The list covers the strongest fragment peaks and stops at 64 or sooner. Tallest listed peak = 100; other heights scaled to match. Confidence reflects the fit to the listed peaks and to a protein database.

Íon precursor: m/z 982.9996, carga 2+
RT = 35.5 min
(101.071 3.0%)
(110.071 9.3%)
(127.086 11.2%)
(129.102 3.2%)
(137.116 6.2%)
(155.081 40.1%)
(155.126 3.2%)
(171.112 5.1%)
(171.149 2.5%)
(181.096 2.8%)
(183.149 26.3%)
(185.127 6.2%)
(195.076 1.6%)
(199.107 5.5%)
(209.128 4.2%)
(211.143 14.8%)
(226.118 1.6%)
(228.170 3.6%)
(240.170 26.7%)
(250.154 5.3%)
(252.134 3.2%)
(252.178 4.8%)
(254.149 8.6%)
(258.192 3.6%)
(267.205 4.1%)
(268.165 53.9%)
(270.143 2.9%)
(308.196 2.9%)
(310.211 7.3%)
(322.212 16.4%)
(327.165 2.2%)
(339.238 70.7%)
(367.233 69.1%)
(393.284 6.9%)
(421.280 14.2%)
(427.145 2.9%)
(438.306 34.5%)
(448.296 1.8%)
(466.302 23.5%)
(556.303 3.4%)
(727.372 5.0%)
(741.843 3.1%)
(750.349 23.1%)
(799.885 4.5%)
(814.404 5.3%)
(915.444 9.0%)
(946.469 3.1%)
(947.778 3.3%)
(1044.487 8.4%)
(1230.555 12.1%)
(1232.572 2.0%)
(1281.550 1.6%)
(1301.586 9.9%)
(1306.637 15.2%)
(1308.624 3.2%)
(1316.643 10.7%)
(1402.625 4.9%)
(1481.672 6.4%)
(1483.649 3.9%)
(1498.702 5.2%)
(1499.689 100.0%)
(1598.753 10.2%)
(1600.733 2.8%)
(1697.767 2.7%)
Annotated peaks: 1499.689 (y15+), 339.238 (a4+), 367.233 (b4+), 268.165 (b3+), 155.081 (b2+), 438.306 (a5+), 240.170 (a3+), 183.149 (int PI-CO), 466.302 (b5+), 750.349 (y15++), 211.143 (int PI), 1230.555 (y12+), 127.086 (a2+), 1598.753 (y16+), 1301.586 (y13+), 915.444 (y9+), 1044.487 (y10+), 310.211 (int PIV), 1481.672 (y15-H2O+), 185.127 (y1+), 199.107 (int PT), 250.154 (b3-H2O+), 814.404 (y8+), 171.112 (int PT-CO), 727.372 (y7+), 1402.625 (y14+), 799.885 (y16++), 556.303 (y5+), 252.134 (int PTA-H2O), 741.843 (y15-NH3++), 270.143 (int PTA), 181.096 (int PT-H2O), 327.165 (int PTAG), 448.296 (b5-H2O+)
First choice: GPIVVPTAGEETSGNSGNLR(+10.01)
Reliability: confident
Modified residues: a heavy SILAC label on R20; Formula: C75[13C]6H135N21[15N]4O31; Error: +0.4 ppm; Source protein: Cytosolic carboxypeptidase 1 (AGTPBP1, Q9UPW5); Position in protein: 454-473; Order taken from the database: G1-P2, G9-E10, G14-N15, S16-L19

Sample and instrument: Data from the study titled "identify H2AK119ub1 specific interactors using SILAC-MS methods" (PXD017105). Organism of origin: Homo sapiens. Digest: trypsin. For these measurements the instrument was Q Exactive and fragmentation was done by HCD.